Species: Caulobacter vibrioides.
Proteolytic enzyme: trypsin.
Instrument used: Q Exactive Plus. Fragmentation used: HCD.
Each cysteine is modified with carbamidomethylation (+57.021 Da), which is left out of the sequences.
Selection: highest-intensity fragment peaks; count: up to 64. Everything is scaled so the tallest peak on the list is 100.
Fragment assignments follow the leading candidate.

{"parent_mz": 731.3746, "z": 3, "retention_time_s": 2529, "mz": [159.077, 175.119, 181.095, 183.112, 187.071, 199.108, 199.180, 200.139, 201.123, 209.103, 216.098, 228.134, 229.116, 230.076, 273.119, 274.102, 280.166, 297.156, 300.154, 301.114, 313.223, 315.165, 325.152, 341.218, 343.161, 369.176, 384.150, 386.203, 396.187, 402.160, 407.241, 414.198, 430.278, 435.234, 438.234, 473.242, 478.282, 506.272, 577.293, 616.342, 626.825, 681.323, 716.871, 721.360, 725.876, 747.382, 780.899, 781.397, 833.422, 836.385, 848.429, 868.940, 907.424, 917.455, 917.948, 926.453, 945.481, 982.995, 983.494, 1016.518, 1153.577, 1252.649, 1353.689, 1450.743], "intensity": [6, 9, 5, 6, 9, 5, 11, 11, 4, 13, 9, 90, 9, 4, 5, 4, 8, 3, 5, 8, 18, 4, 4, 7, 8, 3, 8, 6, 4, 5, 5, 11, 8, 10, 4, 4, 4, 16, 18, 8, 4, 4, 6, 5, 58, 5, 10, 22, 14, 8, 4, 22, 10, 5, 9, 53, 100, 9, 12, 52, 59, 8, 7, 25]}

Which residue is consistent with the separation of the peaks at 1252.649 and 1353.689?
Subtraction gives 101.040, which matches the residue mass of threonine (T) (101.048).

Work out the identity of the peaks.
ion	m/z
y1	175.119
y4	430.278
y5++	280.166
y6	616.342
y7	747.382
y8	848.429
y9	945.481
y9++	473.242
y10	1016.518
y11	1153.577
y11++	577.293
y12	1252.649
y12++	626.825
y13	1353.689
y14	1450.743
y14++	725.876
y16++	833.422
y17++	868.940
y18++	926.453
y19++	982.995
b3	228.134
b4	341.218
y14-H2O++	716.871
y15-H2O++	780.899
y15-NH3++	781.397
y18-NH3++	917.948
b5-H2O	438.234
a3	200.139
a4	313.223
int. AS	159.077
int. PT-H2O	181.095
int. TV-H2O	183.112
int. DA	187.071
int. PT	199.108
int. TV	201.123
int. HA	209.103
int. SQ	216.098
int. ID	229.116
int. DAS	274.102
int. IDA	300.154
int. DASQ	402.160
int. SQPT	414.198
int. PTVH	435.234
int. PTVHA	506.272
y19++ 13C	983.494

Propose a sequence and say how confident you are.
GGLIDASQPTVHAPTMGEALAR, probability 99%

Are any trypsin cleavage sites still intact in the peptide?
No, none.

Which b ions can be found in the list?
b3 and b4.

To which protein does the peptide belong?
Dihydroxy-acid dehydratase (ilvD, B8H367), residues 342 to 363.

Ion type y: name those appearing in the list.
y1, y4, y5, y6, y7, y8, y9, y10, y11, y12, y13, y14, y16, y17, y18 and y19.